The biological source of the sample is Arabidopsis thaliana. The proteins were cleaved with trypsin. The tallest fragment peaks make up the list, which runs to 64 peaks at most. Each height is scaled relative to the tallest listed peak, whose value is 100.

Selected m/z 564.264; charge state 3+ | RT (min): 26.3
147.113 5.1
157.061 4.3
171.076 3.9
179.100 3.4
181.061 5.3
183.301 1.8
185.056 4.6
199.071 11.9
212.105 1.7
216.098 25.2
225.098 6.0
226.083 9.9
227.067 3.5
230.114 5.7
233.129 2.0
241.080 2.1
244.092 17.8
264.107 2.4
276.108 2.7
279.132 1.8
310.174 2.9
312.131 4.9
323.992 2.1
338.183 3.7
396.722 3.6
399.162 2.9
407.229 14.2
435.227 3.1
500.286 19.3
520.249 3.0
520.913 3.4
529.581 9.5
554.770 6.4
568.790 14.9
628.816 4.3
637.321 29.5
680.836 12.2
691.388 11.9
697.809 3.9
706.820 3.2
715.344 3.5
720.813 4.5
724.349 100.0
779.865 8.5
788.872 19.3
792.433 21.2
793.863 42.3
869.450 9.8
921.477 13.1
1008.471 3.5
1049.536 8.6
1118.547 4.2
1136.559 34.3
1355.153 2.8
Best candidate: NESSHSQETQRPYK
Posterior probability: 99%
Mods: none
Molecular formula: C69H107N23O27
Theoretical neutral mass: 1689.7707 Da
Matched intensity: 69%
Neutral mass: 1689.770 Da
Residues whose order the peaks leave open: Q10-R11
Annotation: 147.113 [y1]; 212.105 [internal TQ-H2O]; 216.098 [a2]; 225.098 [internal SH]; 226.083 [b2-H2O]; 227.067 [b2-NH3]; 230.114 [internal TQ]; 244.092 [b2]; 310.174 [y2]; 312.131 [internal SSH]; 396.722 [y6++]; 399.162 [internal SSHS]; 407.229 [y3]; 568.790 [y9++]; 637.321 [y10++]; 680.836 [y11++]; 691.388 [y5]; 715.344 [y12-H2O++]; 724.349 [y12++]; 779.865 [y13-H2O++]; 788.872 [y13++]; 792.433 [y6]; 921.477 [y7]; 1049.536 [y8]; 1118.547 [y9-H2O]; 1136.559 [y9]